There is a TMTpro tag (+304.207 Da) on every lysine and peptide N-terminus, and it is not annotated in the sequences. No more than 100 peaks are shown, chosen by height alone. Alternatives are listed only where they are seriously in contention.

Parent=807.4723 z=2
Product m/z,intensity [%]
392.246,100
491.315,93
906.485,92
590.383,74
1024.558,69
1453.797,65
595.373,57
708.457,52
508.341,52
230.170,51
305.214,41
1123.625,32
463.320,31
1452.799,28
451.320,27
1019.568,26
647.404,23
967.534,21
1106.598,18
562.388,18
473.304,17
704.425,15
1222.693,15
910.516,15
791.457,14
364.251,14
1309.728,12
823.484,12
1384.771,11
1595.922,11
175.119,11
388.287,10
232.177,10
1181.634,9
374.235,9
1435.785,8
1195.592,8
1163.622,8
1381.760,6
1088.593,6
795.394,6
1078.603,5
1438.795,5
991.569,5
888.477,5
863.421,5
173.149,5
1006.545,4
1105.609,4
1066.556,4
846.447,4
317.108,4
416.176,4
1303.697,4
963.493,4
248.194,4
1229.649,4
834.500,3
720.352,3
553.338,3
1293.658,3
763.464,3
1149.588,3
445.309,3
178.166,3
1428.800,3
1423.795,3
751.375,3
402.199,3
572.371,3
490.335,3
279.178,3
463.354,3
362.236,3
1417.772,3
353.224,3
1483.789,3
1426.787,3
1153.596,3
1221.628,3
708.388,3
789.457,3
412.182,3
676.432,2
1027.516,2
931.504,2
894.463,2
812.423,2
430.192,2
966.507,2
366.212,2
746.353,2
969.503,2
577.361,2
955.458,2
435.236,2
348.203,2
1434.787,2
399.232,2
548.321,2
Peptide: SVVGGSDLSGK (confidence 99%)
Theoretical neutral mass: 1612.9281 Da; Matched intensity: 71%; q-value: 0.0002; Protein match: Pro-epidermal growth factor (Egf, P01132); Residues: 583-593
Peak annotations:
y(1): 451.320
y(2): 508.341
y(3): 595.373
y(4): 708.457
y(5): 823.484
y(6): 910.516
y(7): 967.534
y(8): 1024.558
y(9): 1123.625
y(10): 1222.693
b(1): 392.246
b(2): 491.315
b(3): 590.383
b(4): 647.404
b(5): 704.425
b(6): 791.457
b(7): 906.485
b(8): 1019.568
b(9): 1106.598
b(10): 1163.622
y(3)-H2O: 577.361
y(8)-H2O: 1006.545
y(9)-H2O: 1105.609
b(2)-H2O: 473.304
b(3)-H2O: 572.371
b(7)-H2O: 888.477
b(9)-H2O: 1088.593
a(1): 364.251
a(2): 463.320
a(3): 562.388
a(5): 676.432
a(6): 763.464
a(8): 991.569
a(9): 1078.603
int. GGSD: 317.108
whole tag: 305.214

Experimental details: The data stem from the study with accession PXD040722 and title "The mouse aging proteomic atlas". The sample is from Mus musculus. Experimental condition: strain: C57BL/6J; genotype: wild type; mixed in run: ages 6, 15, 24 and 30 months. Proteolysis: trypsin. Source instrument: Orbitrap Fusion Lumos.